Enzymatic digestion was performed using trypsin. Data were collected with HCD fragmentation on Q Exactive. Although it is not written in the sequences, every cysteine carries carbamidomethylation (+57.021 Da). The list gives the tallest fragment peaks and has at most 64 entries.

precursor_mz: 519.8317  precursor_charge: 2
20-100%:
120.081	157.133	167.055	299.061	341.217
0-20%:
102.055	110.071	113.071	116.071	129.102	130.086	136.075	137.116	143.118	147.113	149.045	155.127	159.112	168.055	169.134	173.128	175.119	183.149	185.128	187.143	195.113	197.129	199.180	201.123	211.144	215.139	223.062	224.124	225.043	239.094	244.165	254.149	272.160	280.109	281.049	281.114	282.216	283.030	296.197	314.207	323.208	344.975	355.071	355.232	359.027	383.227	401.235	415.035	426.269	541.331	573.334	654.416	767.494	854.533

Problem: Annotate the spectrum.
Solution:
  147.113 y_1 +K
  244.165 y_2 +P
  341.217 y_3 +P
  541.331 y_5 +SL
  654.416 y_6 +L
  767.494 y_7 +L
  854.533 y_8 +S
  185.128 b_2 +AL
  272.160 b_3 +S
  129.102 y_1-H2O
  130.086 y_1-NH3
  323.208 y_3-H2O
  254.149 b_3-H2O
  157.133 a_2
  296.197 int. LSL-H2O
  314.207 int. LSL
  401.235 int. SLLS

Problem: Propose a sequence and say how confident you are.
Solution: ALSLLSLPPK (confidence 0.99)

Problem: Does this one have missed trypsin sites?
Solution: None present.

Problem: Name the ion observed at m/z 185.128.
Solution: m/z 185.128 is due to b_2, that is, the first 2 residues (AL), charge 1+.